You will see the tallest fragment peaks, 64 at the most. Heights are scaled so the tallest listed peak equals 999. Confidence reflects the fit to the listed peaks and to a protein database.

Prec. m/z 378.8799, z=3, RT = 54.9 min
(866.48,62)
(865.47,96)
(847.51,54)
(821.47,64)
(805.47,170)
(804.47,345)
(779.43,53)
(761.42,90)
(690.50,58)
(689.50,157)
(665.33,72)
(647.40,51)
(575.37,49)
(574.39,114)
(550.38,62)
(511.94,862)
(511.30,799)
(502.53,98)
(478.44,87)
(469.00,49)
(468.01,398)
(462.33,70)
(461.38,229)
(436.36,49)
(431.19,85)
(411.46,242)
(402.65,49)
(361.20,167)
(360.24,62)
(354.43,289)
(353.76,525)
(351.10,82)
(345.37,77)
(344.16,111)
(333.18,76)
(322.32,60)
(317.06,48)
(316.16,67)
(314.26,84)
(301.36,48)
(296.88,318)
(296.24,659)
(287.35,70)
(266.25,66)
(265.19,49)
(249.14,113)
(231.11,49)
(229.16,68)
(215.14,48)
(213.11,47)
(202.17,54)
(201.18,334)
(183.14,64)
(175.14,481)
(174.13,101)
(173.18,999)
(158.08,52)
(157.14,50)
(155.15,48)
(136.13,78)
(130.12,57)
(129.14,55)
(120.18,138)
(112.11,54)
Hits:
1. ISLDDIFRR (99%)
Modified residues: none
Formula: C50H83N15O15
Source protein: Laminin subunit beta-1 (A0A913YM85)
Residues: 1164-1172
Precursor neutral mass: 1133.618 Da
Stretches of unproven order: none
Fragment ions: imm(F) at 120.18, a2 at 173.18, y1 at 175.14, b2-H2O at 183.14, b2 at 201.18, b4^2 at 215.14, y4^2 at 296.24, b3 at 314.26, y5^2 at 353.76, y6^2 at 411.46, y3-NH3 at 461.38, y3-NH3 isotope at 462.33, y7^2 at 468.01, y3 at 478.44, y8-H2O^2 at 502.53, y8^2 at 511.30, y4-NH3 at 574.39, y4-NH3 isotope at 575.37, y5-NH3 at 689.50, y5-NH3 isotope at 690.50, b7 at 804.47, b7 isotope at 805.47, y6 at 821.47

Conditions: The specimen is from Exaiptasia diaphana. Sample conditions: material: host tissue fraction (symbionts removed). The peptides result from digestion with trypsin. The instrument was Orbitrap Fusion Lumos, and the fragmentation method was HCD. Fragment tolerance: 0.5 m/z.